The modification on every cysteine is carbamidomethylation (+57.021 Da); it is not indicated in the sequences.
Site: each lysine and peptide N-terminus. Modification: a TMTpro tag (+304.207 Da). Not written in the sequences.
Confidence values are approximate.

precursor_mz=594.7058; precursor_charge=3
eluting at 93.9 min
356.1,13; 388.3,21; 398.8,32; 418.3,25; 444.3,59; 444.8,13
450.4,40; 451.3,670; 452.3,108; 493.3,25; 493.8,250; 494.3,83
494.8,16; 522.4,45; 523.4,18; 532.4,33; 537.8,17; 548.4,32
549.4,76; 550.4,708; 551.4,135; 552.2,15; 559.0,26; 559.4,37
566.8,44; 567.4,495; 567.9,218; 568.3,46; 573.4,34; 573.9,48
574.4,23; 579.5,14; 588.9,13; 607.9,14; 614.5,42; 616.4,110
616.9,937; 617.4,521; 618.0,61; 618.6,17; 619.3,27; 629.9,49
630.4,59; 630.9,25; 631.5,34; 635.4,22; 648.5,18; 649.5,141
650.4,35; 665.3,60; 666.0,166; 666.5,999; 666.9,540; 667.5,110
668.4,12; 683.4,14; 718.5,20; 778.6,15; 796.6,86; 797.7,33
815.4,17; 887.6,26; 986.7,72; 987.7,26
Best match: LPVSEGVFVVK [99%]
Mods: only the fixed ones | Elemental formula: C72[13C]14H142N14[15N]4O21 | Calculated monoisotopic mass: 1781.0948 Da | Error: +0.4 ppm | Share of listed intensity explained: 63% | Bond coverage: 7 of 10 | Stretches of unproven order: P2-V3, S4-G6
Peaks accounted for:
356.1,13 <n/a>; 388.3,21 <n/a>; 398.8,32 <y4++>; 418.3,25 <b1+>; 444.3,59 <b6++>; 444.8,13 <n/a>
450.4,40 <n/a>; 451.3,670 <y1+>; 452.3,108 <y1+ 13C>; 493.3,25 <n/a>; 493.8,250 <b7++>; 494.3,83 <n/a>
494.8,16 <n/a>; 522.4,45 <n/a>; 523.4,18 <n/a>; 532.4,33 <n/a>; 537.8,17 <n/a>; 548.4,32 <n/a>
549.4,76 <n/a>; 550.4,708 <y2+>; 551.4,135 <y2+ 13C>; 552.2,15 <n/a>; 559.0,26 <n/a>; 559.4,37 <n/a>
566.8,44 <n/a>; 567.4,495 <b8++>; 567.9,218 <n/a>; 568.3,46 <n/a>; 573.4,34 <n/a>; 573.9,48 <n/a>
574.4,23 <n/a>; 579.5,14 <n/a>; 588.9,13 <n/a>; 607.9,14 <n/a>; 614.5,42 <b3+>; 616.4,110 <n/a>
616.9,937 <b9++>; 617.4,521 <n/a>; 618.0,61 <n/a>; 618.6,17 <n/a>; 619.3,27 <n/a>; 629.9,49 <n/a>
630.4,59 <n/a>; 630.9,25 <n/a>; 631.5,34 <n/a>; 635.4,22 <n/a>; 648.5,18 <n/a>; 649.5,141 <y3+>
650.4,35 <y3+ 13C>; 665.3,60 <n/a>; 666.0,166 <n/a>; 666.5,999 <b10++>; 666.9,540 <n/a>; 667.5,110 <n/a>
668.4,12 <n/a>; 683.4,14 <n/a>; 718.5,20 <n/a>; 778.6,15 <n/a>; 796.6,86 <y4+>; 797.7,33 <y4+ 13C>
815.4,17 <n/a>; 887.6,26 <b6+>; 986.7,72 <b7+>; 987.7,26 <b7+ 13C>

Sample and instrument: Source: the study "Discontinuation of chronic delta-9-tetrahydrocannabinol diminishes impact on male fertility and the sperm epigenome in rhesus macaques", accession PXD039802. Organism(s): Macaca mulatta. Experimental condition: run type: fraction series; material: seminal fluid; mixed conditions: pre-THC, moderate THC, heavy THC and post-discontinuation samples plus pooled reference. Enzyme used for proteolysis: trypsin. MS used: Orbitrap Fusion. MS2 resolution: low (0.5 m/z tolerance).